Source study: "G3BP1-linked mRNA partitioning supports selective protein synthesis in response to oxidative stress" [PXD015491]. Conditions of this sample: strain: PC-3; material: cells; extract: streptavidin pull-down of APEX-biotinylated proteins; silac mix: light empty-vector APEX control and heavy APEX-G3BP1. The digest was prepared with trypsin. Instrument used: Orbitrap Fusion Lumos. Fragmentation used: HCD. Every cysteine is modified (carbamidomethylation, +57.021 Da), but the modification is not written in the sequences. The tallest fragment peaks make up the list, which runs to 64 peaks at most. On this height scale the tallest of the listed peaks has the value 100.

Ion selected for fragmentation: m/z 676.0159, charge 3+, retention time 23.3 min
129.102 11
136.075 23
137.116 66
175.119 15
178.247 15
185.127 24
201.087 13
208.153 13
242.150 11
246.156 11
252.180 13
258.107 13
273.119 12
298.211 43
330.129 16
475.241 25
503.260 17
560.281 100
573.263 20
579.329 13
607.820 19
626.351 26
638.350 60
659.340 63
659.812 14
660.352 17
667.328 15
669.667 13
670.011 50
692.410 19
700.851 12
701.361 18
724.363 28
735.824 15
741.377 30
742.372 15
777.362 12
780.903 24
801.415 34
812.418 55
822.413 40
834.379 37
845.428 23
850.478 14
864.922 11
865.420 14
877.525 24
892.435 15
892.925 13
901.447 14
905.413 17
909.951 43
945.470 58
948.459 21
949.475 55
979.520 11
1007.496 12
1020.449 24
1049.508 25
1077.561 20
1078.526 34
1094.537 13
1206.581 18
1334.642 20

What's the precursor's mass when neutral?
The calculation (m/z − 1.00728) × 3 returns 2025.026 Da.

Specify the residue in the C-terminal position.
Arginine (R).

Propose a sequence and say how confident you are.
K(+8.01)AEELIQQEHADQAEIR(+10.01) - confident

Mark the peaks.
185.127  y1
298.211  y2
626.351  y5
741.377  y6
812.418  y7
949.475  y8
475.241  y8 2+
1078.526  y9
1206.581  y10
1334.642  y11
724.363  y12 2+
780.903  y13 2+
845.428  y14 2+
909.951  y15 2+
945.470  y16 2+
208.153  b2
579.329  b5
692.410  b6
1077.561  b9
607.820  b10 2+
700.851  b12 2+
864.922  b15 2+
901.447  y15-NH3 2+
670.011  prec-H2O 3+
201.087  int(AE)
242.150  int(IQ)
258.107  int(QE)
330.129  int(AEE)
865.420  b15 2+ isotope

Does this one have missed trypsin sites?
Zero missed sites.

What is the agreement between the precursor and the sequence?
Theoretical m/z 676.0155; mass error +0.6 ppm.

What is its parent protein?
Interferon-induced protein with tetratricopeptide repeats 2 (IFIT2, P09913), residues 76 to 92.

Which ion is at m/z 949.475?
At m/z 949.475 the ion is y8, which denotes the last 8 residues (HADQAEIR), charge 1+.